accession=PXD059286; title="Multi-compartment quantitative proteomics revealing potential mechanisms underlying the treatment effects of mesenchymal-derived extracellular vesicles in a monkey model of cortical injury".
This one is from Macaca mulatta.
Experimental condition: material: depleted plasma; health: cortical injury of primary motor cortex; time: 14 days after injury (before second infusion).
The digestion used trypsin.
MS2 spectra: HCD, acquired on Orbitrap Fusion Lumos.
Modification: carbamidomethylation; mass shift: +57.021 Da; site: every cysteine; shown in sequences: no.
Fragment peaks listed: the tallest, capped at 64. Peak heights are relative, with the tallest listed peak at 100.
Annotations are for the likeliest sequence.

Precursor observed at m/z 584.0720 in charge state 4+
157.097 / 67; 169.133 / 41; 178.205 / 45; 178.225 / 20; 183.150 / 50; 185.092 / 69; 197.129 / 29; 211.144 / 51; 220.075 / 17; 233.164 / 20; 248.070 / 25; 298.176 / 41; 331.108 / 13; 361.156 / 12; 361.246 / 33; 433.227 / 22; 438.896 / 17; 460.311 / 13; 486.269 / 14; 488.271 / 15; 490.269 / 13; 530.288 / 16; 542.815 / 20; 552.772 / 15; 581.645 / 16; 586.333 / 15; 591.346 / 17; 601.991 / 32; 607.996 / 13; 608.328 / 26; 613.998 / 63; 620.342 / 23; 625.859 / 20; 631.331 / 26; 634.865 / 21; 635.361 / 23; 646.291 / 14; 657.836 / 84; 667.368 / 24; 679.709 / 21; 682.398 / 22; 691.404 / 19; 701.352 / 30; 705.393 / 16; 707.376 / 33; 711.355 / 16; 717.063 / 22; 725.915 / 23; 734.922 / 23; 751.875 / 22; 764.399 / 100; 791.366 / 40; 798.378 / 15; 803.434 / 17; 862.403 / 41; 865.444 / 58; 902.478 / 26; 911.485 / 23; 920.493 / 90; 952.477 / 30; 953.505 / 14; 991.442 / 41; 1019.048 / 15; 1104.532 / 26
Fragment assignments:
361.246 y3 +TIK
460.311 y4 +V
620.342 y5 +C
707.376 y6 +S
764.399 y7 +G
865.444 y8 +T
433.227 y8 2+
952.477 y9 +S
803.434 y15 2+
581.645 y16 3+ +H
920.493 y17 2+ +P
613.998 y17 3+
717.063 y20 3+ +LPV
185.092 b2 +SP
298.176 b3 +L
591.346 b6 +PVP
634.865 b12 2+
691.404 b13 2+ +L
734.922 b14 2+ +S
911.485 y17-H2O 2+
625.859 b12-H2O 2+
682.398 b13-H2O 2+
725.915 b14-H2O 2+
157.097 a2
169.133 internal PV-CO
183.150 internal PL-CO
197.129 internal PV
211.144 internal PL
361.156 internal CVT
635.361 b12 2+ 13C
Candidate sequences:
  SPLPVPHTRPVSLSTGSCVTIK	99%
PTMs: only the fixed ones | Mass error: +0.7 ppm | Cleavages seen: 13 of 21 | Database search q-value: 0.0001 | Order not fixed by the main ion series: S1-P2, P4-V5, T8-S12, T20-K22
Further peaks fit a co-eluting peptide: CSTSPLLEACTFHRA (3+, m/z 583.94): b2 248.070, y5 631.331, b6 646.291, y6 791.366, y7 862.403, y8 991.442, y9 1104.532